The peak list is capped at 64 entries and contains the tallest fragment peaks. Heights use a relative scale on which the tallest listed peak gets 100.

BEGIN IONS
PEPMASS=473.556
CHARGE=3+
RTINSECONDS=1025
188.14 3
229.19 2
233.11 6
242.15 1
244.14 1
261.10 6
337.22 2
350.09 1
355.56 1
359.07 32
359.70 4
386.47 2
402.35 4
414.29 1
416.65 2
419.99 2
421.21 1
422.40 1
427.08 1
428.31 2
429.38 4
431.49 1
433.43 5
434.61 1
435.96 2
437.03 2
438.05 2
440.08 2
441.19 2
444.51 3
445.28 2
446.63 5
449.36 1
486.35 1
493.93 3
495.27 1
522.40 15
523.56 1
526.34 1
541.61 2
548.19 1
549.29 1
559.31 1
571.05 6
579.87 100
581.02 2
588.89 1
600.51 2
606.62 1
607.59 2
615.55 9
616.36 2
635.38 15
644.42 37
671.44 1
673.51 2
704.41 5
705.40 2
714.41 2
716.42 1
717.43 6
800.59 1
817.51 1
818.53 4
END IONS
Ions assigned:
y6++	337.22
y9++	493.93
y10++	522.40
y11++	579.87
y12++	644.42
b2+	261.10
y4-NH3+	441.19
y12-H2O++	635.38
b3-NH3+	359.07
a2+	233.11
Candidates, best first:
1. MEN(deam)GPSESKPVSR, probability 98%
Mods: deamidation on N3 | Formula: C57H95N17O23S | Monoisotopic mass: 1417.6507 Da | Cleavages seen: 5 of 12 | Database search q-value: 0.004 | Protein match: DmX-like protein 2 (Dmxl2, Q8BPN8) | Residues: 1930-1942 | Species: Mus musculus

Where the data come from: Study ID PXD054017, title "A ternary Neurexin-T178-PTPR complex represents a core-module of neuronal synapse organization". The study covers Mus musculus and Rattus norvegicus. enzyme=trypsin. The peptide ions were fragmented by CID. Expect fragment mass errors of up to 0.5 m/z.